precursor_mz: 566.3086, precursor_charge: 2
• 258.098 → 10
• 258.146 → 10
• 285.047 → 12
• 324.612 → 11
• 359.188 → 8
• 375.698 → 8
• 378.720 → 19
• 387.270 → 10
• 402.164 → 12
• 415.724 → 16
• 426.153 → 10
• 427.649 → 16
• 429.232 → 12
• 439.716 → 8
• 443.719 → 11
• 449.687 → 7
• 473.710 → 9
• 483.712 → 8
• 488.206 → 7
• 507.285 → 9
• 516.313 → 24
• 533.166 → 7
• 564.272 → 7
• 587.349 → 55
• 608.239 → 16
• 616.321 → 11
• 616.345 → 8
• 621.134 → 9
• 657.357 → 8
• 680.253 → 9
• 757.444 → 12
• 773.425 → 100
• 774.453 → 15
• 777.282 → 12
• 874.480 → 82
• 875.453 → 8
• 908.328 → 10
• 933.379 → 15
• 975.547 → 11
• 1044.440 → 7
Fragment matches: b3 = 258.146; b4 = 359.188; y3 = 387.270; y7-NH3(2+) = 429.232; y4 = 516.313; y5 = 587.349; y6 = 773.425; y7 = 874.480
Rank 1: TGVTWAEVLR [confident, 99%]
PTMs: none
Source protein: Tubulin-specific chaperone E (TBCE, Q32KS0)

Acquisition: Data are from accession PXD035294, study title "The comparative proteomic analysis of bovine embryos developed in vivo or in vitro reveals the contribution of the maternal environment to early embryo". The sample was obtained from Bos taurus. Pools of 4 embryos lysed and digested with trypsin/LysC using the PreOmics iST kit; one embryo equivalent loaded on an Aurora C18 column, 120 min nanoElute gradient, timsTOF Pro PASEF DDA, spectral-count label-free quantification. For digestion, trypsin was used. Data were collected on timsTOF.